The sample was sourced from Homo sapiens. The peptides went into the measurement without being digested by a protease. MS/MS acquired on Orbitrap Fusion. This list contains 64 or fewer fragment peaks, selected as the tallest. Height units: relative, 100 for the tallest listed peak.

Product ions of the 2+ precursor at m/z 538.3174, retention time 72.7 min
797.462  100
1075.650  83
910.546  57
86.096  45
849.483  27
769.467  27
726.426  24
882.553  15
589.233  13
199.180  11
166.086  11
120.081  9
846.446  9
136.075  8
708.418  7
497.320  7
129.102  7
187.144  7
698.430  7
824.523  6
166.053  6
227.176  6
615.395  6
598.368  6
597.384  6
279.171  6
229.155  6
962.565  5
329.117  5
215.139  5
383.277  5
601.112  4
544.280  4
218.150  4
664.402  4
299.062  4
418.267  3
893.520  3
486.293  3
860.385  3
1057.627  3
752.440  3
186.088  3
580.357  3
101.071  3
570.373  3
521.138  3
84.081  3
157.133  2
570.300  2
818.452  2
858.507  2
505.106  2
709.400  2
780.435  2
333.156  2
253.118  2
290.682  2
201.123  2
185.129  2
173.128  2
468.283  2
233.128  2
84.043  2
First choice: RLINTQAIF
Estimated probability: 99%
Mods: none | Molecular formula: C49H82N14O13 | Cleavages seen: 6 of 8 | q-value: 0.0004 | Source protein: Deoxyhypusine synthase (DHPS, P49366) | Protein positions: 264-272 | Measured neutral mass: 1074.620 Da
Peak assignments: 86.096 (immonium L/I) | 101.071 (immonium Q) | 120.081 (immonium F) | 157.133 (internal-AI-CO) | 166.086 (y_1) | 185.129 (internal-AI) | 279.171 (y_2) | 290.682 (b_5-H2O^2) | 383.277 (b_3) | 497.320 (b_4) | 570.373 (a_5) | 580.357 (b_5-H2O) | 598.368 (b_5) | 698.430 (a_6) | 708.418 (b_6-H2O) | 709.400 (b_6-NH3) | 726.426 (b_6) | 769.467 (a_7) | 780.435 (b_7-NH3) | 797.462 (b_7) | 882.553 (a_8) | 893.520 (b_8-NH3) | 910.546 (b_8)
Probably co-isolated: LLGQFVSIKA, 2+, precursor 538.33. Ions: 218.150 (y_2) | 227.176 (b_2) | 418.267 (y_4) | 664.402 (y_6) | 849.483 (y_8) | 858.507 (b_8) | 962.565 (y_9)